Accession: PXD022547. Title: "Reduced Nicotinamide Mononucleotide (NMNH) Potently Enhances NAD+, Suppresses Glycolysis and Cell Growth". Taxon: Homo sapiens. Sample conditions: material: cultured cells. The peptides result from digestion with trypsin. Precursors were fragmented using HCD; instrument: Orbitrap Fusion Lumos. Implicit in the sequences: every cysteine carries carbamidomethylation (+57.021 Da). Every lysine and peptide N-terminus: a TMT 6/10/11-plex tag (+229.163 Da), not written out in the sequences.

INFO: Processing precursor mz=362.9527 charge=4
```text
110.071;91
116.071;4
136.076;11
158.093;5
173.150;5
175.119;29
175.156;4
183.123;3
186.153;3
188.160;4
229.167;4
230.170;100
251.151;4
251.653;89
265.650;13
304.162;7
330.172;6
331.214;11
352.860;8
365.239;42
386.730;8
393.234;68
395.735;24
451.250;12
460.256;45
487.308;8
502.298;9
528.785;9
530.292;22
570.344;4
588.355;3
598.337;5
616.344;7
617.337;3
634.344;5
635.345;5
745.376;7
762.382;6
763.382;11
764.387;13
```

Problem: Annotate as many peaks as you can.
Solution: 175.119 is y(1) +R | 304.162 is y(2) +E | 331.214 is y(3)++ +K | 395.735 is y(4)++ +E | 460.256 is y(5)++ +E | 528.785 is y(6)++ +H | 352.860 is y(6)+++ | 393.234 is b(1) +Y | 530.292 is b(2) +H | 265.650 is b(2)++ | 330.172 is b(3)++ +E | 158.093 is y(1)-NH3 | 386.730 is y(4)-H2O++ | 451.250 is y(5)-H2O++ | 365.239 is a(1) | 502.298 is a(2) | 487.308 is int(EK) | 110.071 is Imm-H | 136.076 is Imm-Y | 230.170 is whole tag

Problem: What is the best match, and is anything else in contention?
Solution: YHEEKER
Match probability: 99%
Runners-up: none in contention

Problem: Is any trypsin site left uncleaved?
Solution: Yes; the enzyme missed 1, after K5.

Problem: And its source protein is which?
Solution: Splicing factor 3A subunit 3 (SF3A3, Q12874), residues 11 to 17.